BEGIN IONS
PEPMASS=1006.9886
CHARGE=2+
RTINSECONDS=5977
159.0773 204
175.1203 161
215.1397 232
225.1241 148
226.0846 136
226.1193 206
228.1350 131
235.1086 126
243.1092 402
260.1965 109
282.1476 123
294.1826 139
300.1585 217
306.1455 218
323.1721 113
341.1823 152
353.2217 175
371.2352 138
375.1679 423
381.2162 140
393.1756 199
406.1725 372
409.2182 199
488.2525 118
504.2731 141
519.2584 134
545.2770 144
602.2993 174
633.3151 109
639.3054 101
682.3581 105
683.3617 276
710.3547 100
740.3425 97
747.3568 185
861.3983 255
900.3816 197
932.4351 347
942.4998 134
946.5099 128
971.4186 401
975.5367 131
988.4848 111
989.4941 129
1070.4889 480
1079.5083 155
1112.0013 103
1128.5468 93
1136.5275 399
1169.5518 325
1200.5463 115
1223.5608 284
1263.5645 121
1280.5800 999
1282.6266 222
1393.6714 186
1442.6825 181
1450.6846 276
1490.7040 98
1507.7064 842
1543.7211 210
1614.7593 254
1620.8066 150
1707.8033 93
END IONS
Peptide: SAFSLGGLGSGFANNEDELK
Conf.: 90%
Elemental formula: C87H133N23O32; Calculated monoisotopic mass: 2011.9487 Da; Precursor mass error: +6.9 ppm; Bond coverage: 16 of 19; Precursor neutral mass: 2011.963 Da; Stretches of unproven order: S1-A2, D17-E18, L19-K20
Ion assignments:
  159.08 b2
  228.14 LGG internal
  235.11 FS internal
  260.20 y2
  306.15 b3
  371.24 y3-H2O
  375.17 b4-H2O
  393.18 b4
  488.25 b5-H2O
  504.27 y4
  545.28 b6-H2O
  602.30 b7-H2O
  633.32 y5
  747.36 y6
  861.40 y7
  932.44 y8
  1079.51 y9
  1136.53 y10
  1223.56 y11
  1263.56 y12-NH3
  1280.58 y12
  1393.67 y13
  1450.68 y14
  1507.71 y15
  1620.81 y16
  1707.80 y17

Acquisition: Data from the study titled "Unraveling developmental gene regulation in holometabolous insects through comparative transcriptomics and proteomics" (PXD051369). Species: Bombyx mori. Sample details: material: whole animal; time: pupa, day 3 post-pupation; stage: pupa. Digestion was done with trypsin. Fragmentation was carried out by HCD, with Orbitrap Exploris 480 as the instrument.